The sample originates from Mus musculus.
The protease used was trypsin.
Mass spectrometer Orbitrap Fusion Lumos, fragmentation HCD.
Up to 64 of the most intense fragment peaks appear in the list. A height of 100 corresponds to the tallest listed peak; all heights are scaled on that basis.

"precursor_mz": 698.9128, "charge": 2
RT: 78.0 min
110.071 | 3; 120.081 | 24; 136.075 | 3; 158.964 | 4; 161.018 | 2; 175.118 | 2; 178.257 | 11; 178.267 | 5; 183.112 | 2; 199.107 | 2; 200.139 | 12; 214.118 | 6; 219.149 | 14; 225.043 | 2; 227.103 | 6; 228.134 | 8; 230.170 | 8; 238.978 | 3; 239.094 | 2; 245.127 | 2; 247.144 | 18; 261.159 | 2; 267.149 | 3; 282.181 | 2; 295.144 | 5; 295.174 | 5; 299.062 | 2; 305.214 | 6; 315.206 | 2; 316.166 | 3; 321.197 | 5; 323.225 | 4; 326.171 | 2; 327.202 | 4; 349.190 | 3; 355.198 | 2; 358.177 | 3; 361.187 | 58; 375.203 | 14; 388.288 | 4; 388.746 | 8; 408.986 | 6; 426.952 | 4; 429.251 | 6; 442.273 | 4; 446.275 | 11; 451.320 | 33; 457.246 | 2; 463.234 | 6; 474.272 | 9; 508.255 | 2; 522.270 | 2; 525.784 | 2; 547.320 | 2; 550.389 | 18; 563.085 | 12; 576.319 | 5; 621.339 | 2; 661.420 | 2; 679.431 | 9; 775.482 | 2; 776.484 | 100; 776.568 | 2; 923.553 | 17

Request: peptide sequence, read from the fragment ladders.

The precursor at m/z 698.9128 with charge 2+ has a neutral mass of 1395.811 Da.

The y series is read from the C-terminus and starts from water plus a proton (19.018):
y1 451.320: +432.302 = K(+304.21)
y2 550.389: +99.069 = V
y3 679.431: +129.042 = E
y4 776.484: +97.053 = P
y5 923.553: +147.069 = F
How far from the last y ion to MH+? 473.27 = residues not identified by this step

b series, read from the N-terminus, beginning at a proton (1.007):
b2 247.144: +246.137 = tentatively F + V, order unknown
b3 361.187: +114.043 = N
b4 474.272: +113.085 = L/I
b5 621.339: +147.067 = F

Partial sequence: <gap 246.137>NLFPEVK[+304.2071]. Leu and Ile weigh the same, so both are written L.

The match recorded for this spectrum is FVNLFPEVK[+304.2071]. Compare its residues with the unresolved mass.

FV accounts for the 246.137 gap (calc. 246.137).
The peptide's calculated mass is 1395.809 Da.

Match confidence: 0.99
What each peak is: [(451.320, "y1"), (550.389, "y2"), (679.431, "y3"), (776.484, "y4"), (388.746, "y4^2"), (923.553, "y5"), (247.144, "b2"), (361.187, "b3"), (474.272, "b4"), (621.339, "b5"), (661.420, "y3-18"), (457.246, "b4-17"), (219.149, "a2"), (446.275, "a4"), (199.107, "internal PE-28"), (200.139, "internal NL-28"), (214.118, "internal VN"), (227.103, "internal PE"), (228.134, "internal NL"), (245.127, "internal FP"), (261.159, "internal LF"), (326.171, "internal PEV"), (327.202, "internal VNL"), (375.203, "internal NLF"), (120.081, "immonium F"), (305.214, "whole tag")]